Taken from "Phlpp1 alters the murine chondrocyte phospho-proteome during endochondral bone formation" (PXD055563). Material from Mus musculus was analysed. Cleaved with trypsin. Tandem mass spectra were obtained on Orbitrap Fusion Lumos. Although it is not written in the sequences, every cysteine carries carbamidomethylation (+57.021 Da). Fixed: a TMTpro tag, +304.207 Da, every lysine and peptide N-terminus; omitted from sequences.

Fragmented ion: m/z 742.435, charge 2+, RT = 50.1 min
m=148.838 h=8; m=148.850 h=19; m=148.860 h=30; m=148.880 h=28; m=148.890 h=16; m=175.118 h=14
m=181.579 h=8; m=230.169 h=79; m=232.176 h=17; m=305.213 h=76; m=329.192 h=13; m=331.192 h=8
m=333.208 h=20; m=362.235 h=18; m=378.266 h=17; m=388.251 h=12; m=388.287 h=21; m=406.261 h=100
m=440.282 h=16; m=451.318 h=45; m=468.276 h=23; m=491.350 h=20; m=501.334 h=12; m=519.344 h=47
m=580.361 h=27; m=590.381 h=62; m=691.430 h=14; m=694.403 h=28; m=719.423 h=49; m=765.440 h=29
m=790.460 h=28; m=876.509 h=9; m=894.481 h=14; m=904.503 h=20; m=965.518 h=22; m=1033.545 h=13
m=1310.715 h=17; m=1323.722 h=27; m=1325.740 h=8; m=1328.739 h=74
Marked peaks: y1 +K = 451.318; y2 +E = 580.361; y3 +N = 694.403; y4 +A = 765.440; y5 +E = 894.481; y6 +A = 965.518; b1 +T = 406.261; b2 +I = 519.344; b3 +A = 590.381; b4 +E = 719.423; b5 +A = 790.460; b6 +N = 904.503; b7 +E = 1033.545; b2-H2O = 501.334; a1 = 378.266; a2 = 491.350; a4 = 691.430; a6 = 876.509; cleaved tag = 305.213
Top hit: TIAEANEK
Confidence: 99%
Mods: only the fixed ones | Chemical formula: C52[13C]14H112N12[15N]4O21 | Monoisotopic mass: 1482.8539 Da | Intensity explained: 57% | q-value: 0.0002 | Organism: Mus musculus | Order not fixed by the main ion series: none